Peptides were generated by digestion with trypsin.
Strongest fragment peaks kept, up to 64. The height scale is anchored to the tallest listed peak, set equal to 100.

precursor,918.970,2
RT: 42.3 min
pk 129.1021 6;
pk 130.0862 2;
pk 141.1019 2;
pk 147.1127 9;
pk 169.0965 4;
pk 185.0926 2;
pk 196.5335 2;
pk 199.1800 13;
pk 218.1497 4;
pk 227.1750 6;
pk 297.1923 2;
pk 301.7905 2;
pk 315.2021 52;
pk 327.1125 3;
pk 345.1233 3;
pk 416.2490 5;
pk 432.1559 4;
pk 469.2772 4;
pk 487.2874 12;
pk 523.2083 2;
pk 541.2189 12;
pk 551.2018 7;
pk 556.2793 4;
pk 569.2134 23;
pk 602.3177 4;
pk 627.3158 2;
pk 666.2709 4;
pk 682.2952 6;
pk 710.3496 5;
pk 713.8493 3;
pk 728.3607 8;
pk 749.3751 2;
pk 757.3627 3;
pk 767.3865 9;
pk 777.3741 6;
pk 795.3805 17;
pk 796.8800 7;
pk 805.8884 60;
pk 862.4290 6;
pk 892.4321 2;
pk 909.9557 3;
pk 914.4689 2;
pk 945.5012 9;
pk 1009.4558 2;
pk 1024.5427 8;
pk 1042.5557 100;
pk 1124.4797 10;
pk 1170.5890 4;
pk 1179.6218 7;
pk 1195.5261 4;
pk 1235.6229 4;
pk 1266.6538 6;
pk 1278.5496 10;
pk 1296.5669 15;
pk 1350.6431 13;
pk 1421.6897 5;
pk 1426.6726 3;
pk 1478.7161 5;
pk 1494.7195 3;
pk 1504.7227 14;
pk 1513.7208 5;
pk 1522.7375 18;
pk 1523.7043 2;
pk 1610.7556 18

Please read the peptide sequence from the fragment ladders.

With a charge of 2+, the precursor at m/z 918.970 amounts to 1835.925 Da as a neutral molecule.

We read the y series from the C-terminus, starting from water plus a proton (19.018):
y1 147.1127: +128.0949 = K
y2 218.1497: +71.0370 = A
y3 315.2021: +97.0524 = P
y4 416.2490: +101.0469 = T
y5 487.2874: +71.0384 = A
y6 602.3177: +115.0303 = D
y? 945.5012: +343.1835 = an unassigned stretch
y? 1042.5557: +97.0545 = P
y? 1179.6218: +137.0661 = H
y? 1266.6538: +87.0320 = S
y? 1426.6726: +160.0188 = C(+57.02)
y? 1513.7208: +87.0482 = S
y? 1610.7556: +97.0348 = P
Last y -> MH+ (whole peptide): 226.18 = perhaps L/I + L/I

Starting from a proton (1.007), the b series reads from the N-terminus:
b2 227.1750: +226.1677 = perhaps L/I + L/I
b? 795.3805: +568.2055 = an unassigned stretch
b? 892.4321: +97.0516 = P
b? 1235.6229: +343.1908 = an unassigned stretch
b? 1350.6431: +115.0202 = D
b? 1421.6897: +71.0466 = A
b? 1522.7375: +101.0478 = T
From: last b ion; to: whole peptide (MH+ - H2O); difference: 296.18 = an unassigned stretch

The steps fix <226.1677>PSC[+57.0215]SHP<343.1908>DATPAK, where a mass stands for residues that they leave open.

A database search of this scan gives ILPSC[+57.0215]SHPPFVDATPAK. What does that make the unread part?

226.1677 = IL (calculated 226.168)
343.1908 = PFV (calculated 343.190)
The whole peptide comes to 1835.924 Da, against 1835.925 measured.

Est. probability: 99%
Peak labels: 129.1021 -> y(1)-18, 130.0862 -> y(1)-17, 141.1019 -> int PA-28, 147.1127 -> y(1), 169.0965 -> int PA, 185.0926 -> int PS, 199.1800 -> a(2), 218.1497 -> y(2), 227.1750 -> b(2), 297.1923 -> y(3)-18, 315.2021 -> y(3), 327.1125 -> int PSC[+57.0215]-18, 345.1233 -> int PSC[+57.0215], 416.2490 -> y(4), 432.1559 -> int PSC[+57.0215]S, 469.2772 -> y(5)-18, 487.2874 -> y(5), 556.2793 -> int PPFVD, 569.2134 -> int PSC[+57.0215]SH, 602.3177 -> y(6), 627.3158 -> int PPFVDA, 713.8493 -> y(13)^2, 757.3627 -> y(14)^2, 767.3865 -> a(7), 777.3741 -> b(7)-18, 795.3805 -> b(7), 796.8800 -> y(15)-18^2, 805.8884 -> y(15)^2, 862.4290 -> y(16)^2, 892.4321 -> b(8), 909.9557 -> parent-18^2, 945.5012 -> y(9), 1024.5427 -> y(10)-18, 1042.5557 -> y(10), 1179.6218 -> y(11), 1235.6229 -> b(11), 1266.6538 -> y(12), 1350.6431 -> b(12), 1421.6897 -> b(13), 1426.6726 -> y(13), 1504.7227 -> b(14)-18, 1513.7208 -> y(14), 1522.7375 -> b(14), 1610.7556 -> y(15)